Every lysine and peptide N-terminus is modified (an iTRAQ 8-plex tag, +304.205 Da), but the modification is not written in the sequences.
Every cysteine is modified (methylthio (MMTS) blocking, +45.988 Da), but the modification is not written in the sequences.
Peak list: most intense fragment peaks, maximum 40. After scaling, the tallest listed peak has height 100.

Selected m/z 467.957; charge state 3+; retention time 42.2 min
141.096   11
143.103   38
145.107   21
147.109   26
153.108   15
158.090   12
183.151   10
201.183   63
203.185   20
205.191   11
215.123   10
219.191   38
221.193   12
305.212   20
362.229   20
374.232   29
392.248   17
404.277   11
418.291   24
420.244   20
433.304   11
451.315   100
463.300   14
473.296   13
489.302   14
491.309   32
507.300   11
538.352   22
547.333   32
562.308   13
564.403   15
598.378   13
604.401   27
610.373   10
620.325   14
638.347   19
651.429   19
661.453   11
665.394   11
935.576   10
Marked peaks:
y1 451.315
y2 564.403
y3 651.429
b1 392.248
b2 491.309
b3 604.401
y1-H2O 433.304
b2-H2O 473.296
tag ion 305.212
Proposed sequence: SVLM(+15.99)SLK (confidence 0.99)
Molecular formula: C48[13C]14H112N14[15N]2O17S | Monoisotopic mass: 1400.8522 Da | Bond coverage: 6 of 6

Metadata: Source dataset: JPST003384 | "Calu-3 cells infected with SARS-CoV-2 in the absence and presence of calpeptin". Species of origin: Homo sapiens. The sample: strain: Calu-3; material: cells. Digested with trypsin. The peptides were measured on TripleTOF 5600.